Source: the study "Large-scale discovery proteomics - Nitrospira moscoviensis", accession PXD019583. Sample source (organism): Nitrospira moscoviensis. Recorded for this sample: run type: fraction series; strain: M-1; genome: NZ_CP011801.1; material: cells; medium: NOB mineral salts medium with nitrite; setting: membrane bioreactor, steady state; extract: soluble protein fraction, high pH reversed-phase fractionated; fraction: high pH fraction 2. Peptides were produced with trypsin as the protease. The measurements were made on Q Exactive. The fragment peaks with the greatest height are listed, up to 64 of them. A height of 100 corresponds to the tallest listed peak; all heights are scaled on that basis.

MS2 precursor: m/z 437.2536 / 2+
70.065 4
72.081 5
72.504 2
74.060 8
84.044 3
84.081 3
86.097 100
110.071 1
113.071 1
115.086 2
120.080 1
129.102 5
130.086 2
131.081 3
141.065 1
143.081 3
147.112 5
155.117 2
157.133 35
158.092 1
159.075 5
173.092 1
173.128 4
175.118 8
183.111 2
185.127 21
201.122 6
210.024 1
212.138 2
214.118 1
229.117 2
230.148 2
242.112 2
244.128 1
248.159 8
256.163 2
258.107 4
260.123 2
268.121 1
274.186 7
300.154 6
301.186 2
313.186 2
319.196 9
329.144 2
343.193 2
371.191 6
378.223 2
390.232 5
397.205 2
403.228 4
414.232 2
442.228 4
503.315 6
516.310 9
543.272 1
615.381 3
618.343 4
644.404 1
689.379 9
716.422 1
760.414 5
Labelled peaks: 147.112: y1, 248.159: y2, 319.196: y3, 390.232: y4, 503.315: y5, 618.343: y6, 689.379: y7, 760.414: y8, 185.127: b2, 256.163: b3, 371.191: b4, 129.102: y1-H2O, 130.086: y1-NH3, 230.148: y2-H2O, 301.186: y3-H2O, 157.133: a2, 343.193: a4, 115.086: int. AA-CO, 143.081: int. AA, 173.092: int. AT, 201.122: int. DL-CO, 229.117: int. DL, 244.128: int. AAT, 258.107: int. AAD, 300.154: int. ADL, 74.060: immonium T, 84.081: immonium K-NH3, 86.097: immonium L/I
Proposed peptide: LAADLAATK
Confidence: 0.99
Modified residues: none; Precursor mass error: -4.7 ppm; Explained intensity: 74%; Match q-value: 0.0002; Protein: Putative Outer membrane protein, OmpA/MotB family (NITMOv2_0198, A0A0K2G6R5); Position in protein: 161-169; Taxon: Nitrospira moscoviensis